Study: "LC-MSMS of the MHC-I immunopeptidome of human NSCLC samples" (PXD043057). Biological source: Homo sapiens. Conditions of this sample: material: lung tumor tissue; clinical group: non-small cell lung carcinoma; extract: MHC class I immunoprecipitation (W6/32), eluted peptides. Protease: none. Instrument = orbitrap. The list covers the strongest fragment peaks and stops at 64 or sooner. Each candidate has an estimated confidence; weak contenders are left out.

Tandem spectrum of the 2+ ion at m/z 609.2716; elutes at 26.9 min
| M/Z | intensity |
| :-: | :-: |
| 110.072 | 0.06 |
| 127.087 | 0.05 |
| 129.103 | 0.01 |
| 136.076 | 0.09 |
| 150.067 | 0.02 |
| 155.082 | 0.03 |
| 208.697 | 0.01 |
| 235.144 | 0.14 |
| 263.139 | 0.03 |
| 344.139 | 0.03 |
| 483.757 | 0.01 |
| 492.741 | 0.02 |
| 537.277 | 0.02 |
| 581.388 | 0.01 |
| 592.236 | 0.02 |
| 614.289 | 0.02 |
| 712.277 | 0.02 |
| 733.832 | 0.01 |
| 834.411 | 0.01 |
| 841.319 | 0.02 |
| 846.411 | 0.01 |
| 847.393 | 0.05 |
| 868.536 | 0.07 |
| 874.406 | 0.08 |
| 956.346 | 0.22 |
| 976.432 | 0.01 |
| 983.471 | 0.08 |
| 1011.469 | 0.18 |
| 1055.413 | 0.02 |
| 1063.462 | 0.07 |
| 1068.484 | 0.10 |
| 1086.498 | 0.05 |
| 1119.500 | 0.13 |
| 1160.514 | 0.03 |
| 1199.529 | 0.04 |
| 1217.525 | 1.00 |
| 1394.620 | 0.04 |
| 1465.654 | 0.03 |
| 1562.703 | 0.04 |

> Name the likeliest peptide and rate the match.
{"GPSESRPYHGM": "99%"}

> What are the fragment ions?
110.072 imm(H), 127.087 a2, 136.076 imm(Y), 155.082 b2, 344.139 y3, 614.289 b6, 846.411 a8, 847.393 y7, 874.406 b8, 976.432 y8, 983.471 a9, 1011.469 b9, 1063.462 y9, 1068.484 b10, 1160.514 y10